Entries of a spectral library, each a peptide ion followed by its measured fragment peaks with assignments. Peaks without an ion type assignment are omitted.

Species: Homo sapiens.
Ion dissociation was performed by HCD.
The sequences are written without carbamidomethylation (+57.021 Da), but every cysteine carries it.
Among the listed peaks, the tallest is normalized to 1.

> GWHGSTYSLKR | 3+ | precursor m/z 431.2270
{503.334, 1.00} (y4);{350.192, 0.85} (y9+++);{524.784, 0.70} (y9++);{173.130, 0.68} (internal-SL-CO);{136.077, 0.66} (immonium Y);
{110.073, 0.52} (immonium H);{175.120, 0.43} (y1);{216.115, 0.37} (a2);{416.301, 0.31} (y3);{456.254, 0.31} (y8++);
{666.398, 0.29} (y5);{911.502, 0.29} (y8);{303.217, 0.28} (y2);{195.089, 0.26} (internal-HG);{201.125, 0.24} (internal-SL);
{381.172, 0.24} (b3);{608.262, 0.15} (b6-H2O);{626.272, 0.14} (b6);{363.160, 0.14} (b3-H2O);{252.171, 0.14} (y4++);
{244.110, 0.13} (b2);{515.781, 0.13} (y9-H2O++);{854.476, 0.12} (y7);{333.702, 0.12} (y5++);{767.447, 0.11} (y6);
{384.228, 0.10} (y6++);{383.170, 0.09} (internal-HGST);{447.251, 0.09} (y8-H2O++);{485.323, 0.08} (y4-H2O);{375.220, 0.08} (y6-H2O++);
{286.189, 0.06} (y2-NH3);{159.093, 0.05} (immonium W);{427.744, 0.05} (y7++);{208.654, 0.05} (y3++);{282.124, 0.05} (internal-HGS)
Probability: 0.99

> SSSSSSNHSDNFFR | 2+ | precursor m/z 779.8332
{785.361, 1.00} (y6);{771.325, 0.81} (precursor-NH3++);{583.298, 0.72} (y4);{922.422, 0.56} (y7);{770.828, 0.49} (precursor-H2O++);
{692.799, 0.42} (y12++);{175.120, 0.40} (y1);{1123.498, 0.40} (y9);{605.767, 0.34} (y10++);{244.094, 0.30} (b3-H2O);
{1210.532, 0.24} (y10);{698.330, 0.23} (y5);{1036.477, 0.15} (y8);{649.283, 0.13} (y11++);{976.365, 0.12} (b10);
{331.127, 0.12} (b4-H2O);{175.072, 0.11} (b2);{619.239, 0.09} (b12++);{110.072, 0.08} (immonium H);{322.191, 0.08} (y2);
{225.099, 0.07} (internal-HS);{147.077, 0.07} (a2);{157.062, 0.06} (b2-H2O);{120.082, 0.05} (immonium F)
Probability: 0.99

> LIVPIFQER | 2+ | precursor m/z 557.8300
{789.425, 1.00} (y6);{199.181, 0.81} (a2);{227.175, 0.66} (b2);{579.289, 0.44} (y4);{183.149, 0.22} (internal-PI-CO);
{692.373, 0.19} (y5);{888.494, 0.18} (y7);{395.217, 0.18} (y6++);{175.119, 0.11} (y1);{211.144, 0.10} (internal-PI);
{772.401, 0.06} (y6-NH3);{432.220, 0.04} (y3);{562.263, 0.03} (y4-NH3);{276.135, 0.03} (internal-FQ);{120.081, 0.03} (immonium F);
{358.212, 0.02} (internal-PIF);{197.128, 0.02} (internal-VP);{326.244, 0.02} (b3);{615.315, 0.02} (internal-PIFQE);{486.273, 0.02} (internal-PIFQ);
{169.134, 0.02} (internal-VP-CO);{304.162, 0.02} (y2);{771.413, 0.02} (y6-H2O);{287.135, 0.02} (y2-NH3);{158.092, 0.02} (y1-NH3);
{405.177, 0.02} (internal-FQE);{444.752, 0.01} (y7++);{871.474, 0.01} (y7-NH3);{415.193, 0.01} (y3-NH3)
Probability: 0.90

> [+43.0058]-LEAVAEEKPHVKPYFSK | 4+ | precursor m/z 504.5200
{780.412, 1.00} (y13++);{1102.600, 0.61} (y9);{143.118, 0.58} (internal-AV-CO);{641.328, 0.56} (y5);{201.086, 0.50} (internal-EA);
{157.097, 0.37} (b1);{173.092, 0.35} (internal-EA-CO);{551.805, 0.33} (y9++);{171.112, 0.29} (internal-AV);{235.119, 0.25} (internal-PH);
{520.611, 0.25} (y13+++);{744.893, 0.24} (y12++);{680.373, 0.23} (y11++);{234.145, 0.21} (y2);{769.421, 0.21} (y6);
{381.210, 0.19} (y3);{147.112, 0.17} (y1);{282.144, 0.17} (internal-EAV-H2O);{183.076, 0.16} (internal-EA-H2O);{615.854, 0.16} (y10++);
{829.946, 0.14} (y14++);{868.490, 0.14} (y7);{553.635, 0.14} (y14+++);{735.888, 0.14} (y12-H2O++);{462.281, 0.11} (internal-KPHV);
{233.128, 0.10} (internal-PY-CO);{261.124, 0.10} (internal-PY);{671.373, 0.09} (y11-H2O++);{771.910, 0.09} (y13-H2O++ iso1);{286.140, 0.08} (b2);
{771.413, 0.08} (y13-H2O++);{258.145, 0.08} (a2);{300.156, 0.07} (internal-EAV);{623.319, 0.07} (y5-H2O);{330.129, 0.07} (internal-AEE)
Probability: 0.99

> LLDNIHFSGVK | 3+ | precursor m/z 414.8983
{674.361, 1.00} (y6);{199.180, 0.82} (a2);{508.760, 0.73} (y9++);{537.301, 0.60} (y5);{565.303, 0.60} (y10++);
{230.076, 0.53} (internal-DN);{147.112, 0.35} (y1);{130.086, 0.31} (y1-NH3);{390.234, 0.29} (y4);{337.683, 0.25} (y6++);
{343.160, 0.25} (internal-LDN);{451.246, 0.24} (y8++);{129.102, 0.23} (y1-H2O);{110.071, 0.22} (immonium H);{787.444, 0.21} (y7);
{394.224, 0.19} (y7++);{480.217, 0.19} (internal-DNIH);{500.248, 0.19} (y9-NH3++);{200.139, 0.16} (internal-NI-CO);{229.117, 0.16} (internal-LD);
{120.080, 0.15} (immonium F);{901.488, 0.14} (y8);{456.244, 0.08} (b4);{227.175, 0.08} (b2);{1016.513, 0.08} (y9);
{428.251, 0.07} (a4);{303.201, 0.07} (y3);{246.179, 0.05} (y2);{1078.563, 0.05} (b10-H2O);{556.798, 0.05} (y10-H2O++ iso1);
{228.134, 0.05} (internal-NI);{556.296, 0.04} (y10-H2O++);{201.122, 0.04} (internal-LD-CO)
Probability: 0.99